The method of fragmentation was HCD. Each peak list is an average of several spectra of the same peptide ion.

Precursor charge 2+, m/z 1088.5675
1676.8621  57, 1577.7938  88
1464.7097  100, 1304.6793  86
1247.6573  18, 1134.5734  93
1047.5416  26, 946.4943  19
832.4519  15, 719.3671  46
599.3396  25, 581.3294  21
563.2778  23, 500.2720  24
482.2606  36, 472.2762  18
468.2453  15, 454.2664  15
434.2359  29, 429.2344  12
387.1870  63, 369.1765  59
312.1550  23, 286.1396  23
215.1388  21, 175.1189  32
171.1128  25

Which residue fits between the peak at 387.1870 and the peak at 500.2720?
With a residue mass of 113.0841, leucine or isoleucine (L/I) matches the gap of 113.0850.

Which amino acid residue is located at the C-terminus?
Arginine (R)

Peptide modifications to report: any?
Yes, list carbamidomethylation on C8.

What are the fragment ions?
y1 = 175.1189, y4 = 434.2359, y5 = 563.2778, y7 = 719.3671, y8 = 832.4519, y9 = 946.4943, y10 = 1047.5416, y11 = 1134.5734, y12 = 1247.6573, y13 = 1304.6793, y14 = 1464.7097, y15 = 1577.7938, y16 = 1676.8621, b2 = 171.1128, b3 = 286.1396, b4 = 387.1870, b5 = 500.2720, b6 = 599.3396, b4-H2O = 369.1765, b5-H2O = 482.2606, b6-H2O = 581.3294, a5 = 472.2762, int. TI = 215.1388, int. DTIV = 429.2344

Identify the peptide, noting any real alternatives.
#1 GIDTIVLC(+57.02)GISTNIGVESTAR (firm)

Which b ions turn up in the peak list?
b2, b3, b4, b5 and b6.

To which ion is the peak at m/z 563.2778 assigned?
Assignment for m/z 563.2778: y5, i.e. the last 5 residues (ESTAR), charge 1+.

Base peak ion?
Identity of m/z 1464.7097: y14 - the last 14 residues (CGISTNIGVESTAR), charge 1+.